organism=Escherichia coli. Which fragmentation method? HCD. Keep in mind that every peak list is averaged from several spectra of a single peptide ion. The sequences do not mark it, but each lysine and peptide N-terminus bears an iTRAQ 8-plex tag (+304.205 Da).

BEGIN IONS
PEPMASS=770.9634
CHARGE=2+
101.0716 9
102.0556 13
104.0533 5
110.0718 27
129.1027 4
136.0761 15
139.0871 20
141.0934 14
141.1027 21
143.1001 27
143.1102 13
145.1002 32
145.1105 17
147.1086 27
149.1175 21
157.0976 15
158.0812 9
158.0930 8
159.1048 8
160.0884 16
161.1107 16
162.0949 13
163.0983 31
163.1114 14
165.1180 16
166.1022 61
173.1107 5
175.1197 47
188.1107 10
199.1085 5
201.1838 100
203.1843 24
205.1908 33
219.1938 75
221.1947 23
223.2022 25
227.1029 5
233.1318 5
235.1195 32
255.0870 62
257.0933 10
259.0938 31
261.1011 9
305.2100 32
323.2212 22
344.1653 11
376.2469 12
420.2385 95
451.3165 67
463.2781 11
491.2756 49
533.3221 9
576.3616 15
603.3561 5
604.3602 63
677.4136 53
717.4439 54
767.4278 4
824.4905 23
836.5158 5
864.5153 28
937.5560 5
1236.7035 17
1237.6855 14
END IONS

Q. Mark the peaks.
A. {"420.2385": "b1", "451.3165": "y1", "604.3602": "b3", "717.4439": "b4", "677.4136": "y3", "491.2756": "b2", "305.2100": "tag ion", "864.5153": "b5", "576.3616": "a3", "102.0556": "immonium E", "463.2781": "a2", "937.5560": "y5", "836.5158": "a5"}

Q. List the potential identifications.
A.
* DALLFPEK | firm, 99%

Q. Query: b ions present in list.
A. b1, b2, b3, b4 and b5.

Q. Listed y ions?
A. y1, y3 and y5.

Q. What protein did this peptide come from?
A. Selenocysteine-specific elongation factor (selB, P14081), residues 607 to 614.